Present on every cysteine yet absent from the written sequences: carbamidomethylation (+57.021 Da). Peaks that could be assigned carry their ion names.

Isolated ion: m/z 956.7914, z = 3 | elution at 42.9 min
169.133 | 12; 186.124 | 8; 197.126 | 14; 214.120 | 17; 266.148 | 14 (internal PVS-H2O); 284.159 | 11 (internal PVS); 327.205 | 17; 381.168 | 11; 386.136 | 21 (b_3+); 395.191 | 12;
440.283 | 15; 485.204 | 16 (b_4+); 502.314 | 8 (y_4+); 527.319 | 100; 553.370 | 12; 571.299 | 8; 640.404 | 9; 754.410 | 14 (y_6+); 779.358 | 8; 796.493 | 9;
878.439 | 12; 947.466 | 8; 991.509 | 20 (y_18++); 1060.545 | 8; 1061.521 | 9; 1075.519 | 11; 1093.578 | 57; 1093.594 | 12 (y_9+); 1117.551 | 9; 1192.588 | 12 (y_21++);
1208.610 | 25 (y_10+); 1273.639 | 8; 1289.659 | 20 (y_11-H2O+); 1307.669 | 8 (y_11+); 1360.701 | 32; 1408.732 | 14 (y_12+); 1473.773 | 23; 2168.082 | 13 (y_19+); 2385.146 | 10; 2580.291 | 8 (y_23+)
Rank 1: [Acetyl]-MDPVSEWGNTSLTTVDPEIHDLIEK
Estimated probability: 0.90
Other possibilities: none found
PTMs: acetylation on the N-terminus | Molecular formula: C125H194N30O45S | Monoisotopic mass: 2867.3535 Da | Backbone bonds with an ion: 11 of 24 | Protein: Serine hydroxymethyltransferase (CEY00_Acc00145, A0A2R6S042) | Protein's organism: Actinidia chinensis | Order taken from the database: M1-D2, S5-E6, G8-T13, P17-I19, H20-D21, L22-K25

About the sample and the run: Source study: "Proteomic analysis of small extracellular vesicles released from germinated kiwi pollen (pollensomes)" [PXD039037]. Species sampled: Actinidia chinensis. Experimental condition: material: extracellular vesicles from pollen; treatment: germinated pollen; medium: germination medium (10% sucrose, boric acid, calcium nitrate). Protein cleavage by trypsin. Source instrument: TripleTOF 6600.